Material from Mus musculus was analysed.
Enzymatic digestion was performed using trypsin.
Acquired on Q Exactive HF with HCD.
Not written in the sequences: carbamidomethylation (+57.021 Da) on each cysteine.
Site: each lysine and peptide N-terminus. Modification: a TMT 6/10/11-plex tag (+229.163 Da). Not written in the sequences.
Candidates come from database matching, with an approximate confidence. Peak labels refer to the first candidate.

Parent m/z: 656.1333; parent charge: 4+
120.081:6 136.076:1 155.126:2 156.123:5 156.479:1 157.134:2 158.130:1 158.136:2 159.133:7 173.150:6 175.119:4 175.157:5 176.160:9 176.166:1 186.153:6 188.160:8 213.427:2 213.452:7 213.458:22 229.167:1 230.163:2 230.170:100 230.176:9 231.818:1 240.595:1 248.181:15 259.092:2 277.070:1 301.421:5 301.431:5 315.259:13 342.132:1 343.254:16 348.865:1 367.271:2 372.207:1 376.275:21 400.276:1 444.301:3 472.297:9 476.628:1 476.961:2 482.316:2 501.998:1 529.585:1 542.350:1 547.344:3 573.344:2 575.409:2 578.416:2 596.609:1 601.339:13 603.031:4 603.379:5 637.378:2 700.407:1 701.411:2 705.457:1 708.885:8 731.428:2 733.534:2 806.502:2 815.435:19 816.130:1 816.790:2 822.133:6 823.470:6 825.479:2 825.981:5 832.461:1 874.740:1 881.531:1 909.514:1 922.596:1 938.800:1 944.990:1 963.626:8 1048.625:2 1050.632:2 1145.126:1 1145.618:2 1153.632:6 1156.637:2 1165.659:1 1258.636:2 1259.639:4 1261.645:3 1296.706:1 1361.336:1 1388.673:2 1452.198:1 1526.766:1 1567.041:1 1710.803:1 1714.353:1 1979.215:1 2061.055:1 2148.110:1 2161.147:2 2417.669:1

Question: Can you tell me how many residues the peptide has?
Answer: 14 residues long.

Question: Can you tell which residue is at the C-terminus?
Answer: That is lysine (K).

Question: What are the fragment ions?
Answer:
376.28  y1
733.53  y2
367.27  y2(2+)
963.63  y4
482.32  y4(2+)
603.38  y6(2+)
603.03  y9(3+)
343.25  b1
472.30  b2
601.34  b3
700.41  b4
815.44  b5
708.89  b8(2+)
944.99  b12(2+)
315.26  a1
444.30  a2
573.34  a3
230.17  intact tag

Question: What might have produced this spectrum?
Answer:
1. IEEVDKEDEITEKK (0.99)

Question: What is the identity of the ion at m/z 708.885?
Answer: Ion: b8(2+). m/z: 708.885. Corresponds to the first 8 residues (IEEVDKED), charge 2+.

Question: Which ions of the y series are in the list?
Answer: y1, y2, y4, y6 and y9.

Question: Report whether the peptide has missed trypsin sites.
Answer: Missed sites: 2, after K6 and K13.